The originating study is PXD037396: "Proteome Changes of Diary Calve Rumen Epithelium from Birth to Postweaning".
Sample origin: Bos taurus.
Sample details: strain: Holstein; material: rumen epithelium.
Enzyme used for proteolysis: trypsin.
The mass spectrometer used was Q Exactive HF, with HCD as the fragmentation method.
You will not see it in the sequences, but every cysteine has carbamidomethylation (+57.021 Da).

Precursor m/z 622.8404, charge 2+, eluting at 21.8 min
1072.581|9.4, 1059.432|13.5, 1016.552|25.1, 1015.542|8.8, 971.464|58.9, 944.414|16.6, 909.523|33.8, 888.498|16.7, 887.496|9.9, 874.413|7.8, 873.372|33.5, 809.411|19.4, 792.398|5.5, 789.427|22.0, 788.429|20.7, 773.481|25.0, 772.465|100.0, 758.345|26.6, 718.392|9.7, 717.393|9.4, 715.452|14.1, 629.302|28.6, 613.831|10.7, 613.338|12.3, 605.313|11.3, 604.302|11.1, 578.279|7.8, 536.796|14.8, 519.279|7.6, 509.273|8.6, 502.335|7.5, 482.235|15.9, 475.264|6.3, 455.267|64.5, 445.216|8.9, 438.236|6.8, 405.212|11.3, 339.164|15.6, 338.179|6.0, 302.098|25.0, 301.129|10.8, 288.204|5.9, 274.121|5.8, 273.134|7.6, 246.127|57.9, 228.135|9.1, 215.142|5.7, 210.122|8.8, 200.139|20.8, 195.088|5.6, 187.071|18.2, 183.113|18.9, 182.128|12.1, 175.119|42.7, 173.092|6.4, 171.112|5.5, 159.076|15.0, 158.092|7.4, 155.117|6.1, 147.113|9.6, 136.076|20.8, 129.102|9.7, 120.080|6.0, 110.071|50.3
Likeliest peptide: ATYHGNVTLLR
Certainty: high
Mods: none
Mass error: -0.9 ppm
Intensity explained: 34%
Cleavages seen: 7 of 10
Protein: Fatty acid synthase (FASN, Q71SP7)
Organism: Bos taurus
Precursor neutral mass: 1243.666 Da
Marked peaks:
110.071,immonium H
136.076,immonium Y
158.092,y1-NH3
173.092,b2
175.119,y1
288.204,y2
455.267,y8 2+
502.335,y4
536.796,y9 2+
613.831,precursor-H2O 2+
715.452,y6
772.465,y7
909.523,y8
1072.581,y9
Likely also present: ADDADEFGYSR (2+, m/z 623.26): b2 187.071, b3 302.098, y4 482.235, y5 629.302, y6 758.345, y7 873.372, y8 944.414, y9 1059.432